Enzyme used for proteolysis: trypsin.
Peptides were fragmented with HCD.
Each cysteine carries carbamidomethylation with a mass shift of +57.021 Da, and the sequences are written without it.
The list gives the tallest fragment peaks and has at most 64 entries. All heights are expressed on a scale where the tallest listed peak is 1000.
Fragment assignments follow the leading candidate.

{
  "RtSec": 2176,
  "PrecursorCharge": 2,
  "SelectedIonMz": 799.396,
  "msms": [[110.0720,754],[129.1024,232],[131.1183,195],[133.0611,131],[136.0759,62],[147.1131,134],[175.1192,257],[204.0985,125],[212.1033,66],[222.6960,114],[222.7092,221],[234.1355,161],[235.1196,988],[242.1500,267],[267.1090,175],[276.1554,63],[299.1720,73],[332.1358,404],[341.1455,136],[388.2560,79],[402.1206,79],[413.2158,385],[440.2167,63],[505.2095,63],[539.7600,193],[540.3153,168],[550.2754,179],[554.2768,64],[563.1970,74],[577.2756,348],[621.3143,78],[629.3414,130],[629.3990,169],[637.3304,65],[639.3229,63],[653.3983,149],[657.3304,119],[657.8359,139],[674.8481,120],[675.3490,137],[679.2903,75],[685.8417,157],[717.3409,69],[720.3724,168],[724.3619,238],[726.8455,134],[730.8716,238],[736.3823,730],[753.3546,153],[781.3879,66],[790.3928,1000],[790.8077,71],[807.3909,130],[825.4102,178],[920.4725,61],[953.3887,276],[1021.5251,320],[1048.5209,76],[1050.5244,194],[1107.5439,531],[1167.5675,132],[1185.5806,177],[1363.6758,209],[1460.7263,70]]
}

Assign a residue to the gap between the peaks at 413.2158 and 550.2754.
The residue mass of histidine (H) is 137.0589, which matches the gap of 137.0596.

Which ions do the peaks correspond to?
y1 147.1131, y2 276.1554, y3 413.2158, y4 550.2754, y5 621.3143, y6 807.3909, y7 920.4725, y8 1021.5251, y11 1363.6758, y12 1460.7263, y12^2 730.8716, b2 235.1196, b5 577.2756, b9 1048.5209, b10 1185.5806, y1-H2O 129.1024, b3-H2O 332.1358, b10-H2O 1167.5675, b12-H2O^2 717.3409, p-H2O^2 790.3928, int(HE) 267.1090, int(PDQ) 341.1455, int(PDQV) 440.2167, H immonium 110.0720

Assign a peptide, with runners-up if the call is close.
HPDQVTLWAHHEK
Certainty: 0.99

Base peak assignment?
Ion p-H2O^2 is the peak at m/z 790.3928: the whole peptide after loss of water.